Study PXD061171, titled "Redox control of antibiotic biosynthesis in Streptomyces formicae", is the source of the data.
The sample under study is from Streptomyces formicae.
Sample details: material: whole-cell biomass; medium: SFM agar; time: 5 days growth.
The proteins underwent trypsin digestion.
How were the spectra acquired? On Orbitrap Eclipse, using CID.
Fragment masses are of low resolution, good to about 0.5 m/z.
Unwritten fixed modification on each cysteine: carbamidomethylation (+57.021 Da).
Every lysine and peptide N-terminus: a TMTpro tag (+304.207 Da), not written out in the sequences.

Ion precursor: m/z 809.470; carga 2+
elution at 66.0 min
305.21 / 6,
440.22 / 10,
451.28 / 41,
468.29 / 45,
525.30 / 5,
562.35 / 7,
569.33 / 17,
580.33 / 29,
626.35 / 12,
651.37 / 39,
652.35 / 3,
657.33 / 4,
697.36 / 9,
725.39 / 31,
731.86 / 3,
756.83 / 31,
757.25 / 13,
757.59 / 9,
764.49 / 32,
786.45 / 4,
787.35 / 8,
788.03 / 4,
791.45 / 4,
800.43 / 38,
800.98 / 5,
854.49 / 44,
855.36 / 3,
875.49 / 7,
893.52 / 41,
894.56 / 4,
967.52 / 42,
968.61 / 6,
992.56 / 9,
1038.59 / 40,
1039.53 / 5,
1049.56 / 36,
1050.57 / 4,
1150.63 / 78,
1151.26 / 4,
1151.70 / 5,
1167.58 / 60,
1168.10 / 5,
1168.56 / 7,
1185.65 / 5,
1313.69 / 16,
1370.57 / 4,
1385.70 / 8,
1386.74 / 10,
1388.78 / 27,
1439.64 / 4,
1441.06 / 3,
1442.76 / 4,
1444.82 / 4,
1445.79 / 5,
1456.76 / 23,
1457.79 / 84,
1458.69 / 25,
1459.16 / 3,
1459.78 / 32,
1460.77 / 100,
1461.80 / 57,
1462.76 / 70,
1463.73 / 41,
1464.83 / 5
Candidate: YTGVELAEK
Probability: 99%
From protein: D-3-phosphoglycerate dehydrogenase (KY5_5674, A0A291QGG2)
Protein positions: 139-147
Species: Streptomyces formicae
Fragment annotation:
a1: 440.22
y1: 451.28
b1: 468.29
y7(2+): 525.30
y2-H2O: 562.35
b2: 569.33
y2: 580.33
b3: 626.35
y3: 651.37
y3 13C: 652.35
a4: 697.36
b4: 725.39
y4: 764.49
prec-H2O(2+): 800.43
b5: 854.49
b5 13C: 855.36
y5-H2O: 875.49
y5: 893.52
y5 13C: 894.56
b6: 967.52
b6 13C: 968.61
y6: 992.56
b7: 1038.59
b7 13C: 1039.53
y7: 1049.56
y7 13C: 1050.57
y8: 1150.63
b8: 1167.58